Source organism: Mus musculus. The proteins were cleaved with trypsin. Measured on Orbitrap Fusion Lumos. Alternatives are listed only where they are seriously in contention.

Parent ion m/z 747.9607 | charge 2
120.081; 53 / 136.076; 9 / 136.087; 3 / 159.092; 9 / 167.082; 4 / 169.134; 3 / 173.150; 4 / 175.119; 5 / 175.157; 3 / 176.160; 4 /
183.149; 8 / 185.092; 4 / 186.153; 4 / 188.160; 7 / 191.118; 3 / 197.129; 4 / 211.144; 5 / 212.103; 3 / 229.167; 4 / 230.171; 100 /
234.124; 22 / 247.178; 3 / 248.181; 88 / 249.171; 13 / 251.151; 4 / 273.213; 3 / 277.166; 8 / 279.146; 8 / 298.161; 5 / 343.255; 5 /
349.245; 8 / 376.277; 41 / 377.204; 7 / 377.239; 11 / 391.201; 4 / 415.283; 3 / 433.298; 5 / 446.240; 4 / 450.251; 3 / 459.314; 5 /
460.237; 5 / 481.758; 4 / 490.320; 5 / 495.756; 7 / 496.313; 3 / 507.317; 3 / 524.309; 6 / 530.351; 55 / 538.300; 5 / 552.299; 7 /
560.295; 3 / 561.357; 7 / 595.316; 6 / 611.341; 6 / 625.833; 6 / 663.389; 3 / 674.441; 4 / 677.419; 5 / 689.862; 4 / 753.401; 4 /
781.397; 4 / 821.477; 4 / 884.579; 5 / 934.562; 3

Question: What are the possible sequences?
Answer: (tmt)-FFSPLLANK(tmt) (0.99)

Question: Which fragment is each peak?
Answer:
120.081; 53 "F immonium" / 136.076; 9 "?" / 136.087; 3 "?" / 159.092; 9 "?" / 167.082; 4 "?" / 169.134; 3 "?" / 173.150; 4 "?" / 175.119; 5 "?" / 175.157; 3 "?" / 176.160; 4 "?" /
183.149; 8 "?" / 185.092; 4 "?" / 186.153; 4 "?" / 188.160; 7 "?" / 191.118; 3 "?" / 197.129; 4 "?" / 211.144; 5 "?" / 212.103; 3 "?" / 229.167; 4 "?" / 230.171; 100 "whole tag" /
234.124; 22 "?" / 247.178; 3 "?" / 248.181; 88 "?" / 249.171; 13 "?" / 251.151; 4 "?" / 273.213; 3 "?" / 277.166; 8 "?" / 279.146; 8 "?" / 298.161; 5 "?" / 343.255; 5 "?" /
349.245; 8 "a1" / 376.277; 41 "y1" / 377.204; 7 "?" / 377.239; 11 "b1" / 391.201; 4 "?" / 415.283; 3 "?" / 433.298; 5 "?" / 446.240; 4 "?" / 450.251; 3 "?" / 459.314; 5 "?" /
460.237; 5 "?" / 481.758; 4 "?" / 490.320; 5 "y2" / 495.756; 7 "?" / 496.313; 3 "a2" / 507.317; 3 "?" / 524.309; 6 "b2" / 530.351; 55 "?" / 538.300; 5 "?" / 552.299; 7 "?" /
560.295; 3 "?" / 561.357; 7 "y3" / 595.316; 6 "?" / 611.341; 6 "b3" / 625.833; 6 "?" / 663.389; 3 "?" / 674.441; 4 "y4" / 677.419; 5 "?" / 689.862; 4 "?" / 753.401; 4 "?" /
781.397; 4 "?" / 821.477; 4 "b5" / 884.579; 5 "y6" / 934.562; 3 "b6"

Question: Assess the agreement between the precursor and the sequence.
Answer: The theoretical m/z is 747.9579, which gives an error of +3.8 ppm.

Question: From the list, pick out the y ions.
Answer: y1, y2, y3, y4 and y6.